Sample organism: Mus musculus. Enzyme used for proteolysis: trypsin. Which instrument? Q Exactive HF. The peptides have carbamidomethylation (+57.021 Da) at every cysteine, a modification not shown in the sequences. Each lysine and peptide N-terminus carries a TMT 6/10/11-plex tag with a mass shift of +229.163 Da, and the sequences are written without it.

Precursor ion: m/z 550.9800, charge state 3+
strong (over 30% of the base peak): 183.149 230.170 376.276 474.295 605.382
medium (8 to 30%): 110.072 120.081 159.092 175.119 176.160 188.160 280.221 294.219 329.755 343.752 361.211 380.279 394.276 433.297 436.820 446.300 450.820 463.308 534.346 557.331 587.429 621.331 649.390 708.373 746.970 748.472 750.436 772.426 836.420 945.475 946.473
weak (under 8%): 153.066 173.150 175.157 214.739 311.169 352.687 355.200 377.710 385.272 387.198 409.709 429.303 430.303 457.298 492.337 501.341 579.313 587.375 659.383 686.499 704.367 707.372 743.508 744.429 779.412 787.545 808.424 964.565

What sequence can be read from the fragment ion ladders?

The precursor appears at m/z 550.9800 with charge 3+; its neutral mass is 1649.918 Da.

y series, read from the C-terminus, beginning at water plus a proton (19.018):
y1 376.276: +357.258 = K(+229.16)
y2 433.297: +57.021 = G
y3 534.346: +101.049 = T
y4 605.382: +71.036 = A
From: last y ion; to: whole peptide (MH+); difference: 1045.54 = an unresolved gap

Beginning at a proton (1.007), read the b ions from the N-terminus:
b1 361.211: +360.204 = M with the terminal +229.16
b2 474.295: +113.084 = L/I
b3 621.331: +147.036 = M(+15.99)
b5 836.420: +215.089 = possibly N + T, or Q + S

Given the precursor mass, the b ion at 836.420 and the y ion at 605.382 break bonds that are 210.13 apart: possibly L/I + P

From these steps alone: MLM[Oxidation]<215.089><210.13>ATGK. Mass does not tell L from I, so L stands for either.

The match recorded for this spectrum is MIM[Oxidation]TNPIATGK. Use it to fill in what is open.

TN accounts for the 215.089 gap (calc. 215.091).
PI accounts for the 210.13 gap (calc. 210.137).
Peptide mass: 1649.925 Da (calculated).

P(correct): 0.90
Ions assigned: 230.17 = tag ion, 361.21 = b1, 376.28 = y1, 433.30 = y2, 446.30 = a2, 474.30 = b2, 534.35 = y3, 557.33 = b3-CH4SO, 587.38 = y4-H2O, 605.38 = y4, 621.33 = b3, 704.37 = b4-H2O, 772.43 = b5-CH4SO, 808.42 = a5, 836.42 = b5